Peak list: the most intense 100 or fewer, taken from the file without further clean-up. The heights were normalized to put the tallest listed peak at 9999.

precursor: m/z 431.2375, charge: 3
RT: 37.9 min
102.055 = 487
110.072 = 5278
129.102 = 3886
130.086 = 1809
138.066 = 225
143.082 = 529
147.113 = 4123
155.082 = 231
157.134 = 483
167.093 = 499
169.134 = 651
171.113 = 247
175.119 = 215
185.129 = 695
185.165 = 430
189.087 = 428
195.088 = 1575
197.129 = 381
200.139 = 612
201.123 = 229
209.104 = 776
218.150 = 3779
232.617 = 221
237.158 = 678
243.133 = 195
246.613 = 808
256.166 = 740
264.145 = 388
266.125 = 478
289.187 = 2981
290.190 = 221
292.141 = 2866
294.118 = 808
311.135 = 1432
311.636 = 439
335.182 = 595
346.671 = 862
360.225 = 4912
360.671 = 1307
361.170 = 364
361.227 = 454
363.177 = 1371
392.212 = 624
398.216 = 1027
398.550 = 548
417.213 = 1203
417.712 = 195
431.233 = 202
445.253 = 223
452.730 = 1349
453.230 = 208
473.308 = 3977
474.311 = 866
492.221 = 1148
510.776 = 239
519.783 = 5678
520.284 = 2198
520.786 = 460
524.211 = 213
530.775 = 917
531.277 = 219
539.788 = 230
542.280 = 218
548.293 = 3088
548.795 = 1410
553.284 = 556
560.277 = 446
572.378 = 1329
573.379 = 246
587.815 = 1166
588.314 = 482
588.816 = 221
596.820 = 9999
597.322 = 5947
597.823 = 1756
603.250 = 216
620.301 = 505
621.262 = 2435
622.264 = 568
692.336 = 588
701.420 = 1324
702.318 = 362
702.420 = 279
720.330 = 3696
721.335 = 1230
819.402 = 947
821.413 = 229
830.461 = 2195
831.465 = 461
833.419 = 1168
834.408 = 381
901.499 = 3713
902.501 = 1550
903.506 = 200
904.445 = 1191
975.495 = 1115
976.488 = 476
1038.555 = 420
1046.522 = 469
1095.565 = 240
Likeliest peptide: VPGHAEEVLAAAK
Probability: 99%
Modified residues: none | Molecular formula: C57H94N16O18 | Theoretical neutral mass: 1290.6932 Da | Intensity explained: 84% | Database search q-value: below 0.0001 | Observed mass: 1290.691 Da | Order not shown by the fragments: none
Fragment annotation: imm E (102.055), imm H (110.072), y1-H2O (129.102), y1-NH3 (130.086), AA internal (143.082), y1 (147.113), PG internal (155.082), LA-CO internal (157.134), GH-CO internal (167.093), a2 (169.134), LA internal (185.129), GH internal (195.088), b2 (197.129), y2-H2O (200.139), y2-NH3 (201.123), HA internal (209.104), y2 (218.150), y5^2 (237.158), LAA internal (256.166), GHA internal (266.125), y3 (289.187), y3+i (290.190), PGH internal (292.141), y4 (360.225), b7^2 (360.671), b7^2+i (361.170), y4+i (361.227), PGHA internal (363.177), y12^3 (398.216), y12^3+i (398.550), y5 (473.308), y5+i (474.311), PGHAE internal (492.221), y10-H2O^2 (510.776), y10^2 (519.783), y10^2+i (520.284), y10^2+2i (520.786), y11^2 (548.293), y11^2+i (548.795), y6 (572.378), y6+i (573.379), y12-H2O^2 (587.815), y12-H2O^2+i (588.314), y12-H2O^2+2i (588.816), y12^2 (596.820), y12^2+i (597.322), y12^2+2i (597.823), PGHAEE internal (621.262), PGHAEE internal+i (622.264), a7 (692.336), y7 (701.420), b7-H2O (702.318), y7+i (702.420), b7 (720.330), b7+i (721.335), b8 (819.402), y8 (830.461), y8+i (831.465), y9 (901.499), y9+i (902.501), y9+2i (903.506), y10 (1038.555)

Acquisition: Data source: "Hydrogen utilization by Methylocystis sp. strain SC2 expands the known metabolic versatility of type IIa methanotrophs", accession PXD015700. Source organism: Methylocystis hydrogenophila. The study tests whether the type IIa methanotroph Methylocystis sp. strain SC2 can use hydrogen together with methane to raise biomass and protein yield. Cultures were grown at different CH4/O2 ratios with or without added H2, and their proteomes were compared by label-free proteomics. Sample details: strain: SC2; material: cells. Peptides were produced with trypsin as the protease. The data come from Q Exactive.